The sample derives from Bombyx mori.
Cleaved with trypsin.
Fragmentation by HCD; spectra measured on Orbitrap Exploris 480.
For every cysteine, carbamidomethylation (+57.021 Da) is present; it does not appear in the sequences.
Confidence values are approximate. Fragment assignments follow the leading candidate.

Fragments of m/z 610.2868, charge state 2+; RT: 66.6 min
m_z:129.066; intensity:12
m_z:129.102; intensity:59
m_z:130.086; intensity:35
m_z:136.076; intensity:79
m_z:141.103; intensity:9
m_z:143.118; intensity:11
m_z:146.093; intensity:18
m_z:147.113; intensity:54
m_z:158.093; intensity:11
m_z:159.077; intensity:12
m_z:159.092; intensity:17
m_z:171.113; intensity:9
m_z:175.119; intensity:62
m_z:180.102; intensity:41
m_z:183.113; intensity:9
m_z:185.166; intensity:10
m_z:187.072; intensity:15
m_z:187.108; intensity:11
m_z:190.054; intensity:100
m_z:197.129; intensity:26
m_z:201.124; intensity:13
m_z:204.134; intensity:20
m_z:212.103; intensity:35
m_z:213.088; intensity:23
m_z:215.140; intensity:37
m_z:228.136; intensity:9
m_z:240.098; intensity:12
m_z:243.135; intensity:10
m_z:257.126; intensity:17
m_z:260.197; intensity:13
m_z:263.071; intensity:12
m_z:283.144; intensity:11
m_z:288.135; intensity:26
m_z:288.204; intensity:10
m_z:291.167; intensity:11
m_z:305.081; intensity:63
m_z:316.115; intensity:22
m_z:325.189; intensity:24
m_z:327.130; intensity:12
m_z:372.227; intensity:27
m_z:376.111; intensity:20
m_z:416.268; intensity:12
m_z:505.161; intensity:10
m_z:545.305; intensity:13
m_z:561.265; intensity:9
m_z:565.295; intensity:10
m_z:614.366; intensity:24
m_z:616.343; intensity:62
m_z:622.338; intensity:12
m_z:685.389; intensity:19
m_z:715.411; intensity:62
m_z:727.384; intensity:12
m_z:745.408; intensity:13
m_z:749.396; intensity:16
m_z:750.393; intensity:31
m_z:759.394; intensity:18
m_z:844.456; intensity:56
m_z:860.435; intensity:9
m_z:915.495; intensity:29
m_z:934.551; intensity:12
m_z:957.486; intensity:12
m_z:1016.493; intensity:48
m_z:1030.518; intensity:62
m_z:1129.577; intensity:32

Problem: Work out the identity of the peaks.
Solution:
175.119 y1
288.204 y2
545.305 y4
616.343 y5
715.411 y6
844.456 y7
915.495 y8
1030.518 y9
190.054 b1
305.081 b2
505.161 b4
158.093 y1-NH3
316.115 internal-DAE

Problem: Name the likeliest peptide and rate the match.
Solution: [Acetyl]-M[Oxidation]DAEVAEQLR
Confidence: 99%

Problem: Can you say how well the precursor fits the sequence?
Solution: Calculated m/z 610.2848 implies an error of +3.3 ppm.

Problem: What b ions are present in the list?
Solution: b1, b2 and b4.

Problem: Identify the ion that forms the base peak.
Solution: m/z 190.054 is b1: the first residue (M), charge 1+.

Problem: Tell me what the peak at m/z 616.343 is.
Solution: Assignment for m/z 616.343: y5, i.e. the last 5 residues (AEQLR), charge 1+.